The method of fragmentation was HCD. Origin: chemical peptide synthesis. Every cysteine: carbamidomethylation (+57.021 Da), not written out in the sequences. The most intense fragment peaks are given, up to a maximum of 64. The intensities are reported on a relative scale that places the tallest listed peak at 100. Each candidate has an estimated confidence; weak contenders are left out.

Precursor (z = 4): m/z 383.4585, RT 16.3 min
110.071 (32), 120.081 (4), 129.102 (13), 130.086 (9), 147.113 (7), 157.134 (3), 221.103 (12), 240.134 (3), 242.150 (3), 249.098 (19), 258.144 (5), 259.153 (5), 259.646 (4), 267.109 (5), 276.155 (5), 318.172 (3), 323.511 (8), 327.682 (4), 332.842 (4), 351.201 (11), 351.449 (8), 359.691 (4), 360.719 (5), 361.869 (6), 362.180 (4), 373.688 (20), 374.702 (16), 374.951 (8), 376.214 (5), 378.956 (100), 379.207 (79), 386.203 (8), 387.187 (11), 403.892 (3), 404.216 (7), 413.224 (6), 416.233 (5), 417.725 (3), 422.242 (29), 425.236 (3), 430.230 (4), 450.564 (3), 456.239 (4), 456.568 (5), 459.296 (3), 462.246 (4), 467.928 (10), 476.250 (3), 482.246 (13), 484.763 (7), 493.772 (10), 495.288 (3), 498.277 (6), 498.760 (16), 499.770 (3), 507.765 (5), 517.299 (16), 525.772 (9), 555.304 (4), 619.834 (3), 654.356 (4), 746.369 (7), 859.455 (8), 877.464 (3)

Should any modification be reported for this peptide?
No modifications to list.

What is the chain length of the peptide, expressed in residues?
Length: 12 residues.

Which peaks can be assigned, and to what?
y1: 147.113
y2: 276.155
y3: 404.216
y4: 517.299
y4(2+): 259.153
y5: 654.356
y5(2+): 327.682
y10(3+): 422.242
y11(3+): 467.928
y11(4+): 351.201
b2: 267.109
b7: 877.464
b8(2+): 507.765
y1-H2O: 129.102
y1-NH3: 130.086
y2-H2O: 258.144
y3-H2O: 386.203
y3-NH3: 387.187
b2-H2O: 249.098
b3-H2O: 362.180
b4-H2O(2+): 259.646
b6-H2O: 746.369
b6-H2O(2+): 373.688
b7-H2O: 859.455
b7-H2O(2+): 430.230
b8-H2O(2+): 498.760
b9-H2O(2+): 555.304
precursor-H2O(4+): 378.956
precursor-NH3(4+): 379.207
int(LQ): 242.150
int(LRNN): 498.277
immonium H: 110.071
y11(4+) iso1: 351.449

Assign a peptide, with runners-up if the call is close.
  EHLRNNLHLQEK - very strong